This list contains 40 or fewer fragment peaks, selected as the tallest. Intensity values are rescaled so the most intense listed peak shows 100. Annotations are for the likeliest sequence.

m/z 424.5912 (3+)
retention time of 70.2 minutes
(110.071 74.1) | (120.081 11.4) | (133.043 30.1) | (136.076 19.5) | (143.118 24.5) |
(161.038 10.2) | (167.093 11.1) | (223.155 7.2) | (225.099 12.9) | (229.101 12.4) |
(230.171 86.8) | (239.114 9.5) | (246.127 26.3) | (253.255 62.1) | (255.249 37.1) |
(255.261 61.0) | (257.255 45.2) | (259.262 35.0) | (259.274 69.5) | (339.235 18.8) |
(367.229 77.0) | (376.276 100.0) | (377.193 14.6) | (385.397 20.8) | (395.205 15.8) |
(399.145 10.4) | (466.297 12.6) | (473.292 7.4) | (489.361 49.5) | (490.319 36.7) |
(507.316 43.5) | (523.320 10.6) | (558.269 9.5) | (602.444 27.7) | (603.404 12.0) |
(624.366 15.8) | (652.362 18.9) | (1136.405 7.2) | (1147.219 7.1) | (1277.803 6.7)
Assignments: imm. H at 110.071, tag ion at 230.171, a1 at 339.235, b1 at 367.229, y1 at 376.276, b2 at 466.297, y2 at 507.316, b3 at 523.320, a4 at 624.366, b4 at 652.362
Rank 1: (+229.16)-HVGELMK(+229.16) (confidence 99%)
Mods: a TMT 6/10/11-plex tag on the N-terminus and a TMT 6/10/11-plex tag on K7; Elemental formula: C51[13C]8H100N12[15N]2O14S; Calculated monoisotopic mass: 1270.7473 Da; Bonds covered: 6 of 6; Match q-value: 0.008; From protein: Eukaryotic translation initiation factor 2 subunit 1 (MGAL_10B055447, A0A8B6DKW8); Taxon: Mytilus galloprovincialis; Precursor neutral mass: 1270.752 Da; Residues whose order the peaks leave open: none

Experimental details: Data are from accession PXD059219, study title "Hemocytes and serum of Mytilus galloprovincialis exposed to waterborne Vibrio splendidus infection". The sample was obtained from Mytilus galloprovincialis. Sample details: run type: fraction series; material: hemocytes; tmt mix: 5 control and 5 Vibrio splendidus infected pools; fraction: high pH fraction 5. Digestion was done with trypsin. MS/MS acquired on LTQ Orbitrap Elite.